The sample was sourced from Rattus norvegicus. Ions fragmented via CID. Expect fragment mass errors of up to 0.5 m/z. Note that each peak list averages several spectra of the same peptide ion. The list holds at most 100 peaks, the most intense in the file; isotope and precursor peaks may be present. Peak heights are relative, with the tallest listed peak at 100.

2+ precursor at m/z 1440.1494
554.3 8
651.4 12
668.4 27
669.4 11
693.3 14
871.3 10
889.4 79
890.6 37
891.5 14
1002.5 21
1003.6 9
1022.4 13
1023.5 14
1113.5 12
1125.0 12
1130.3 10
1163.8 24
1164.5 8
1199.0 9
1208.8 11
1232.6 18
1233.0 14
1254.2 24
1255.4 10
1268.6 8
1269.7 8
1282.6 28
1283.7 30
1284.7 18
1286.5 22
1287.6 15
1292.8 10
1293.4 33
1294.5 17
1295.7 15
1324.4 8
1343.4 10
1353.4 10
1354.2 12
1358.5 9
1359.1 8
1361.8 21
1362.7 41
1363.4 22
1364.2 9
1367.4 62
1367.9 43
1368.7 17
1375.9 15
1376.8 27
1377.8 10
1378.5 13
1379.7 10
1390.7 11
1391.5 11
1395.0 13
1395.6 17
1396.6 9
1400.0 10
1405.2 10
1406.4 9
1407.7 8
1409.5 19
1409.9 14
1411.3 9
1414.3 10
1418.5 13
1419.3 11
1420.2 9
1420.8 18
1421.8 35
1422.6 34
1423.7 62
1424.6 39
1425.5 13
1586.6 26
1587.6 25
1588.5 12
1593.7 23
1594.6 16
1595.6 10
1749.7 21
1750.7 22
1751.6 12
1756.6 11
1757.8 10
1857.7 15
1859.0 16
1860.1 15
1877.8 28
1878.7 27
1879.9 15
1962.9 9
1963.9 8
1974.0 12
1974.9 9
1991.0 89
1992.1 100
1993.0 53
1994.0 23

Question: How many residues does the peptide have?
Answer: 23 residues long.

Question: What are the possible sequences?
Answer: VGPYHNPQETYHYYQLPVC[+57.0215]C[+57.0215]PEK
Confidence: 99%

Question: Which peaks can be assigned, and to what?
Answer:
554.3 b5
651.4 b6-17
668.4 b6
669.4 b6 isotope
693.3 y5
889.4 y7
890.6 y7 isotope
1002.5 y8
1003.6 y8 isotope
1022.4 b9
1113.5 y9-17
1163.8 y18^2+
1268.6 b11-18
1286.5 b11
1287.6 b11 isotope
1293.4 y10
1294.5 y10 isotope
1367.4 b22^2+
1390.7 y22^2+
1423.7 b12
1424.6 b12 isotope
1586.6 b13
1587.6 b13 isotope
1593.7 y12
1594.6 y12 isotope
1749.7 b14
1750.7 b14 isotope
1756.6 y13
1857.7 y14
1877.8 b15
1878.7 b15 isotope
1991.0 b16
1992.1 b16 isotope

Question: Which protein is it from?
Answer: Transmembrane 9 superfamily member 1 (Tm9sf1, Q66HF2), residues 49 to 71.

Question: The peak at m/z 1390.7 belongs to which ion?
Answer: m/z 1390.7 represents y22^2+, namely the last 22 residues (GPYHNPQETYHYYQLPVCCPEK), charge 2+.

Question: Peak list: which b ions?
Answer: b5, b6, b9, b11, b12, b13, b14, b15, b16 and b22.

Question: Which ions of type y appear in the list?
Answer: y5, y7, y8, y10, y12, y13, y14, y18 and y22.